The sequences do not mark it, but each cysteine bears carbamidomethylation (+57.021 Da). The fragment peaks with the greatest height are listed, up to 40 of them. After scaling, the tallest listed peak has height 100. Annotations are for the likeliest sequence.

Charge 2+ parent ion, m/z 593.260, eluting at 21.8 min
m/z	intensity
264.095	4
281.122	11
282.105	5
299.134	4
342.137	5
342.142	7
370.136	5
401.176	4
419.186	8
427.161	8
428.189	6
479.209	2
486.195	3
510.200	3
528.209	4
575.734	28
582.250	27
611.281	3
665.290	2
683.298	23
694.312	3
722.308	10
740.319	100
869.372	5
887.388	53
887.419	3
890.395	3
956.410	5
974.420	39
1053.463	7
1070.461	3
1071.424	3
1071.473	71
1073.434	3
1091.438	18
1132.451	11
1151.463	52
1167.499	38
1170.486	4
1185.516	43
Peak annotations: 419.19 = y3; 582.25 = y4; 683.30 = y5; 740.32 = y6; 887.39 = y7; 974.42 = y8; 1071.47 = y9; 299.13 = b3; 401.18 = y3-H2O; 665.29 = y5-H2O; 722.31 = y6-H2O; 869.37 = y7-H2O; 956.41 = y8-H2O; 1053.46 = y9-H2O; 281.12 = b3-H2O; 282.11 = b3-NH3; 428.19 = b4-H2O; 486.20 = b5-NH3; 1185.52 = precursor
Likeliest peptide: NPSFGTYRDE
Confidence: very strong
Formula: C51H72N14O19 | Monoisotopic mass: 1184.5098 Da | Intensity explained: 67% | Bond coverage: 7 of 9 | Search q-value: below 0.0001 | From protein: TonB-dependent outer membrane receptor ChvT (chvT, A0A0H3CCA6) | Protein's organism: Caulobacter vibrioides | Measured neutral mass: 1184.505 Da | Order taken from the database: R8-E10

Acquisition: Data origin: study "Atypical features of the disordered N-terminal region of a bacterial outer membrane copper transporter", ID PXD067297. The sample material stems from Caulobacter vibrioides NA1000. Experimental condition: strain: NA1000; medium: PYE. Peptides were produced with trypsin as the protease. These spectra were measured on timsTOF Pro.